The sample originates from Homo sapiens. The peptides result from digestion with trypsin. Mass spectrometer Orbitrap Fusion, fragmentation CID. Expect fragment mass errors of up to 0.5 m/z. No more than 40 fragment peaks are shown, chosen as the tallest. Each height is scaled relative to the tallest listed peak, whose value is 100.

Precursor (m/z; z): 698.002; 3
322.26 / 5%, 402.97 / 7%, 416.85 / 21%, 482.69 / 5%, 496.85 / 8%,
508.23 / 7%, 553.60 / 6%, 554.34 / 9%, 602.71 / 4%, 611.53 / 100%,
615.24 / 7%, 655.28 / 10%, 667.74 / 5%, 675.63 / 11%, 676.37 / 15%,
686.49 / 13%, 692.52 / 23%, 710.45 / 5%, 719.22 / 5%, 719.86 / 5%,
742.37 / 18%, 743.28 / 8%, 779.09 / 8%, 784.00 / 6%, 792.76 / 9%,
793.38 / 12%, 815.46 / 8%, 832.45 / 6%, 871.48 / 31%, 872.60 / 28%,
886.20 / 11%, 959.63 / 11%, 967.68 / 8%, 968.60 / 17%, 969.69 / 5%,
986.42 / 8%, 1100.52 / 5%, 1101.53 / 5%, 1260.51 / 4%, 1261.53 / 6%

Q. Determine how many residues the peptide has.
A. Length: 14 residues.

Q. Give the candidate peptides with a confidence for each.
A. (+229.16)-RVFAEC(+57.02)NDESFWFR, 99%

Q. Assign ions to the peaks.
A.
b8^2	611.53
y6	871.48
b5^2	416.85
y5	742.37
y10-H2O^2 or b4-NH3	686.49
b9^2	675.63
b12^2	886.20
b13^2	959.63
y4	655.28
b11^2	792.76
b5-NH3	815.46
b6^2	496.85
y5 M+1	743.28
y7	986.42
y3	508.23
b5	832.45
b11-H2O^2	784.00
b10-H2O^2	710.45
b10^2	719.22
y8	1100.52
y2	322.26
y9	1260.51

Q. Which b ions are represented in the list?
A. b5, b6, b8, b9, b10, b11, b12 and b13.